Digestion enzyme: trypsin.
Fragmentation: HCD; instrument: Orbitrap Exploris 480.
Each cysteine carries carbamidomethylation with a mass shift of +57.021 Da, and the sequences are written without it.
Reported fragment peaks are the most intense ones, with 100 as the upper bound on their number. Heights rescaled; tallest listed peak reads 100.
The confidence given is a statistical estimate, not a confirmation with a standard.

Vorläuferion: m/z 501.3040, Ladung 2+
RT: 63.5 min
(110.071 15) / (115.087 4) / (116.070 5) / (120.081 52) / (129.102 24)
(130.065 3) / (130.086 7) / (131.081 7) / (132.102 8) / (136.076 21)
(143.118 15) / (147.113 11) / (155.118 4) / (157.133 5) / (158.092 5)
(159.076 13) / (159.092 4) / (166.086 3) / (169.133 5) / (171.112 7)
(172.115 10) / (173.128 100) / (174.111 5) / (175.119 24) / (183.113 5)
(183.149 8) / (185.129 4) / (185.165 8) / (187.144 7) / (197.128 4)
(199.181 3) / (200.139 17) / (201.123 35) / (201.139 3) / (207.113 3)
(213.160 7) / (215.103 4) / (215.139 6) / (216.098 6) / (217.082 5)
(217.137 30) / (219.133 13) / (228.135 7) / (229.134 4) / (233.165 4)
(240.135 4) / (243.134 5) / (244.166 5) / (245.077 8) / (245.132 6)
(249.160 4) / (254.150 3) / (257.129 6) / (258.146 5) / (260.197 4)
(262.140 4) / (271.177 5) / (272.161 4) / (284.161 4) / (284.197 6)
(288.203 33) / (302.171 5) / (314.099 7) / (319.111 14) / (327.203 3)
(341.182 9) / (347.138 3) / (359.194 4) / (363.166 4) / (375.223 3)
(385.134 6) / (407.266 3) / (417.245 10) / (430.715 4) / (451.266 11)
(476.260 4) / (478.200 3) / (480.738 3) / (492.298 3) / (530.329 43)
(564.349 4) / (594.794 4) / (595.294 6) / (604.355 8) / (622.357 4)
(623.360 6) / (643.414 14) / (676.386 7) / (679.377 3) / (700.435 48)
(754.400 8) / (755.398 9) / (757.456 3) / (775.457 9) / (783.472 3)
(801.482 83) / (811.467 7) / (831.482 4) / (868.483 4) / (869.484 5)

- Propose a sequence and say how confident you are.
  1. SLTGILEIR	99%

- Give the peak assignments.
  131.081: int TG-CO
143.118: int GI-CO
158.092: y1-NH3
159.076: int TG
171.112: int GI
173.128: a2
175.119: y1
183.113: b2-H2O
187.144: int LT-CO
197.128: int LT-H2O
201.123: b2
215.139: int LT
243.134: int LE
254.150: int LTG-H2O
271.177: y2-NH3
272.161: int LTG
284.161: b3-H2O
284.197: int GIL
288.203: y2
302.171: b3
341.182: b4-H2O
359.194: b4
417.245: y3
492.298: p-H2O^2
530.329: y4
643.414: y5
700.435: y6
783.472: y7-H2O
801.482: y7

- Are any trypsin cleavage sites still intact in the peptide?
  Missed cleavages: none.